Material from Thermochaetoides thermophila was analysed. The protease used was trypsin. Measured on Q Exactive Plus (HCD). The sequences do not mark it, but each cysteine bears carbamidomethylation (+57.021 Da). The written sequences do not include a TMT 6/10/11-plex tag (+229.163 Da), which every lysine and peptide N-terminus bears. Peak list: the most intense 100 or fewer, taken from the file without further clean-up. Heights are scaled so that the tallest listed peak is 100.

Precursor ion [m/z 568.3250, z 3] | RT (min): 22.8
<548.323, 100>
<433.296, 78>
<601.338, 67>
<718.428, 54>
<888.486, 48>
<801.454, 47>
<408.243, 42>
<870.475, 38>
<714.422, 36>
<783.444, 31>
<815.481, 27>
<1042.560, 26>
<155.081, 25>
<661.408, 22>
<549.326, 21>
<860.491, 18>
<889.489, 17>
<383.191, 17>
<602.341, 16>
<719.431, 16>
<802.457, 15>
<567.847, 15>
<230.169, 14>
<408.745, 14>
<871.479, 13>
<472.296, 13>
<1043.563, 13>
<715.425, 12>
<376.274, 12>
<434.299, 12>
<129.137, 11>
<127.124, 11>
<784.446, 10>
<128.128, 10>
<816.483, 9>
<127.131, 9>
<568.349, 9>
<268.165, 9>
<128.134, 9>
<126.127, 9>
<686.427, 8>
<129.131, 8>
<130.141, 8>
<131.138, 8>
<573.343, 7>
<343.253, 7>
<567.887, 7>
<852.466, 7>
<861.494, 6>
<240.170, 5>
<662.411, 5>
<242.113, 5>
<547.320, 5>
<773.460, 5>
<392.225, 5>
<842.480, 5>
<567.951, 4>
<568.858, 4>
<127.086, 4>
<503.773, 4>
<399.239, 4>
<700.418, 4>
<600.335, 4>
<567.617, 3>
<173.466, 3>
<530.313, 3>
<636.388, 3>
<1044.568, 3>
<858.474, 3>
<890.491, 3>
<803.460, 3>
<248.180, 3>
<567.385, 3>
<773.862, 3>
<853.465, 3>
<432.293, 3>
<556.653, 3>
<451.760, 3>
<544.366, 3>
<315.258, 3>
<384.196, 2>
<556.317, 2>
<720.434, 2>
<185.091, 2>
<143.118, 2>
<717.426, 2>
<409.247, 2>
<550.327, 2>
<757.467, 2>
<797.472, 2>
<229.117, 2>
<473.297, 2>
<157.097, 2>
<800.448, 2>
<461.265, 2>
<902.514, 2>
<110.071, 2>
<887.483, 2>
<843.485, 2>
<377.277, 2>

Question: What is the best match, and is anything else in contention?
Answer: LEEISSPGLDGK
Chance of being right: 99%
Close rivals: none in contention

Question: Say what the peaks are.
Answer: 126.127 is tag reporter, 127.086 is internal PG-CO, 127.124 is tag reporter, 127.131 is tag reporter, 128.128 is tag reporter, 128.134 is tag reporter, 129.131 is tag reporter, 129.137 is tag reporter, 130.141 is tag reporter, 131.138 is tag reporter, 155.081 is internal PG, 157.097 is internal SP-CO, 185.091 is internal SP, 229.117 is internal LD, 230.169 is cleaved tag, 242.113 is internal SPG, 268.165 is internal PGL, 315.258 is a1+, 343.253 is b1+, 376.274 is y1+, 377.277 is y1+ 13C, 383.191 is internal PGLD, 384.196 is internal PGLD 13C, 399.239 is y6-H2O++, 408.243 is y6++, 408.745 is y6++ 13C, 409.247 is y6++ 13C2, 433.296 is y2+, 434.299 is y2+ 13C, 451.760 is y7++, 472.296 is b2+, 473.297 is b2+ 13C, 530.313 is y3-H2O+, 548.323 is y3+, 549.326 is y3+ 13C, 550.327 is y3+ 13C2, 573.343 is a3+, 601.338 is b3+, 602.341 is b3+ 13C, 661.408 is y4+, 662.411 is y4+ 13C, 686.427 is a4+, 700.418 is y5-H2O+, 714.422 is b4+, 715.425 is b4+ 13C, 718.428 is y5+, 719.431 is y5+ 13C, 720.434 is y5+ 13C2, 773.460 is a5+, 783.444 is b5-H2O+, 784.446 is b5-H2O+ 13C, 797.472 is y6-H2O+, 801.454 is b5+, 802.457 is b5+ 13C, 803.460 is b5+ 13C2, 815.481 is y6+, 816.483 is y6+ 13C, 860.491 is a6+, 861.494 is a6+ 13C, 870.475 is b6-H2O+, 871.479 is b6-H2O+ 13C, 888.486 is b6+, 889.489 is b6+ 13C, 890.491 is b6+ 13C2, 902.514 is y7+, 1042.560 is b8+, 1043.563 is b8+ 13C, 1044.568 is b8+ 13C2